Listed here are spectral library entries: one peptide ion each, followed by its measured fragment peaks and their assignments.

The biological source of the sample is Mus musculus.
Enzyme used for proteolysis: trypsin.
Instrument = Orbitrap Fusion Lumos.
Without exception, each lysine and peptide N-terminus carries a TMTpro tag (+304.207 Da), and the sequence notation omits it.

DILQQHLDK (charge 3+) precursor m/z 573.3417
<pre>
110.071 91 "Imm-H"
175.118 17
223.155 9
230.170 30
232.140 45
255.144 12
305.214 34 "whole tag"
388.287 19
420.241 43 "b1"
440.283 9
451.319 96 "y1"
468.277 15
533.325 79 "b2"
538.351 10
566.346 100 "y2"
582.361 23
583.305 15
589.340 10
645.441 28
646.409 77 "b3"
679.430 83 "y3"
698.331 73
731.356 31
743.436 10
774.467 71 "b4"
778.940 9
791.494 16
816.489 64 "y4"
827.355 10
845.366 43
874.528 10 "a5"
902.527 80 "b5"
914.352 11
985.572 19
988.365 9
1011.587 19 "a6"
1039.584 21 "b6"
1145.492 32
1267.696 11 "b8"
1557.876 20
</pre>
Assignment confidence: 99%

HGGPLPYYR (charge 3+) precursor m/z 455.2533
<pre>
110.071 14 "Imm-H"
136.076 6 "Imm-Y"
155.081 4 "internal-GP"
158.093 6 "y1-NH3"
175.119 23 "y1"
183.149 11
230.170 3
233.128 11 "internal-PY-CO"
236.154 6
261.123 9 "internal-PY"
264.664 4
305.214 11 "whole tag"
321.156 8 "y2-NH3"
338.182 4 "y2"
405.278 4
414.278 32 "a1"
442.273 34 "b1"
451.319 4
499.294 29 "b2"
501.245 11 "y3"
503.279 15
508.251 9
550.297 6
556.316 100 "b3"
581.271 9 "y4-NH3"
588.367 8
597.269 4
598.297 71 "y4"
616.362 5
621.336 7
625.374 5 "a4"
653.368 7 "b4"
711.381 7 "y5"
738.458 6
749.411 4
752.433 3
808.434 7 "y6"
909.540 5
909.595 14
922.476 7 "y8"
</pre>
Assignment confidence: 99%